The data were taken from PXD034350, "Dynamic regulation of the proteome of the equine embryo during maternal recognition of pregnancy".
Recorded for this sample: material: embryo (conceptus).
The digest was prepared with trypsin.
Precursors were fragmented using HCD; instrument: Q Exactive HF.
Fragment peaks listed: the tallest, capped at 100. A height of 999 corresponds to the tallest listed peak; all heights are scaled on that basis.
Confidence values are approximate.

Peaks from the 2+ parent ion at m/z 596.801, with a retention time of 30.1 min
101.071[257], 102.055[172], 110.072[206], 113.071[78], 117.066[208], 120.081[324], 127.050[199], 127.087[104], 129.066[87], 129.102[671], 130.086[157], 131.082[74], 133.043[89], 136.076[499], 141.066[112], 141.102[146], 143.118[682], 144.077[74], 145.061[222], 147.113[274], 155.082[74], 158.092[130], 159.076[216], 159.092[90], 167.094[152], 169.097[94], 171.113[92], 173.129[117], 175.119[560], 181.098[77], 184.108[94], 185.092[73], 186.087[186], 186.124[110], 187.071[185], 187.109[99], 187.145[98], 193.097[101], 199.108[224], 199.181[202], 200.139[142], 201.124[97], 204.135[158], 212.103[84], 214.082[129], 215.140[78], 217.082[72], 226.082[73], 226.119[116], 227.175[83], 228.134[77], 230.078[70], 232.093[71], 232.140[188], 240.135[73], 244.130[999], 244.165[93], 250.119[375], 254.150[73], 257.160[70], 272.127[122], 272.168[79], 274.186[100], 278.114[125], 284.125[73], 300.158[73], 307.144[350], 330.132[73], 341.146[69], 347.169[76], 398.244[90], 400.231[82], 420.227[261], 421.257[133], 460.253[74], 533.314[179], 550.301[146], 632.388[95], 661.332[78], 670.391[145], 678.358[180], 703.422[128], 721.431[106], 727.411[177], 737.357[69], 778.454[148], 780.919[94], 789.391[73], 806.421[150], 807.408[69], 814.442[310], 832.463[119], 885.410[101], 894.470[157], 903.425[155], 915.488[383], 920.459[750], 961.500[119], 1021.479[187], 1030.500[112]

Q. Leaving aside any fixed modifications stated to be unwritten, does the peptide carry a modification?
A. Yes, this peptide carries carbamidomethylation on the N-terminus and carbamidomethylation on C9.

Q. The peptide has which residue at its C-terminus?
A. Lysine (K)

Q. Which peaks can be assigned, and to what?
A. 147.113 is y1; 307.144 is y2; 420.227 is y3; 533.314 is y4; 632.388 is y5; 703.422 is y6; 832.463 is y7; 961.500 is y8; 145.061 is b1; 232.093 is b2; 129.102 is y1-H2O; 130.086 is y1-NH3; 814.442 is y7-H2O; 214.082 is b2-H2O; 117.066 is a1; 102.055 is immonium E; 133.043 is immonium C(cam)

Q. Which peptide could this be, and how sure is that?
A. (cam)-SSEEAVILC(cam)K (confidence 0.85)

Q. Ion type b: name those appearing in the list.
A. b1 and b2.

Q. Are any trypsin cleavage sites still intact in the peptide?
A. The peptide contains none.